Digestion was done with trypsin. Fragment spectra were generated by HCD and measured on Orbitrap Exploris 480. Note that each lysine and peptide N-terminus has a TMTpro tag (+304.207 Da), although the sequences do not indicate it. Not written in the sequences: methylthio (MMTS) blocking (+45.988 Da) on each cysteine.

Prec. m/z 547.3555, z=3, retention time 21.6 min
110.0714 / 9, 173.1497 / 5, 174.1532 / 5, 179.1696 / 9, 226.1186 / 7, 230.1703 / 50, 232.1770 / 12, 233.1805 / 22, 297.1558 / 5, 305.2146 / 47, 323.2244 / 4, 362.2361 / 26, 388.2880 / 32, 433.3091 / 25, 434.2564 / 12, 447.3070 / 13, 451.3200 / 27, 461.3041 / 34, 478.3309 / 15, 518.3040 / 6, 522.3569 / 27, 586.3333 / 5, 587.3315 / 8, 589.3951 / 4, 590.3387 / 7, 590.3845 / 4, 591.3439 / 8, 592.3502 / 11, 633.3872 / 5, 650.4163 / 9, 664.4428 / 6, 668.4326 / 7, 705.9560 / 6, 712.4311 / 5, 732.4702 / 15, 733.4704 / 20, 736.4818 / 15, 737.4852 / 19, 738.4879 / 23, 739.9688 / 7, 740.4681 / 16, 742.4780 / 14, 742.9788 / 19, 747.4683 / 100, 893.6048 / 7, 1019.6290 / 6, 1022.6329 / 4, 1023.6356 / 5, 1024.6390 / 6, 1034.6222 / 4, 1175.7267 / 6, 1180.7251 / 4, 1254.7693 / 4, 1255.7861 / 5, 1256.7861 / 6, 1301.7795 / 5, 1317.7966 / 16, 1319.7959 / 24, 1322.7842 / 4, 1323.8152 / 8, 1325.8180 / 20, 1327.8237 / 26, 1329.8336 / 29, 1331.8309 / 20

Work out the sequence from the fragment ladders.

The precursor m/z of 547.3555 at charge 3+ translates to a neutral mass of 1639.045 Da.

y series, reading in from the C-terminus, initial value water plus a proton (19.018):
y1 451.3200: +432.3022 = K(+304.21)
y2 522.3569: +71.0369 = A
y3 650.4163: +128.0594 = Q
y4 747.4683: +97.0520 = P
Difference between MH+ and the last y ion: 892.58 = an unread stretch

Reading from the N-terminal end, the b series starts at a proton (1.007):
b1 362.2361: +361.2288 = G with the terminal +304.21
b2 461.3041: +99.0680 = V
b3 893.6048: +432.3007 = K(+304.21)

We match the spectrum to GVKPQAK, calculated mass 1639.060 Da.

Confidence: 0.99
Ions assigned: 297.1558 [int(PQA)] | 305.2146 [intact tag] | 362.2361 [b1] | 433.3091 [a2] | 447.3070 [b3++] | 451.3200 [y1] | 461.3041 [b2] | 522.3569 [y2] | 590.3845 [y5++] | 633.3872 [y3-NH3] | 650.4163 [y3] | 747.4683 [y4] | 893.6048 [b3]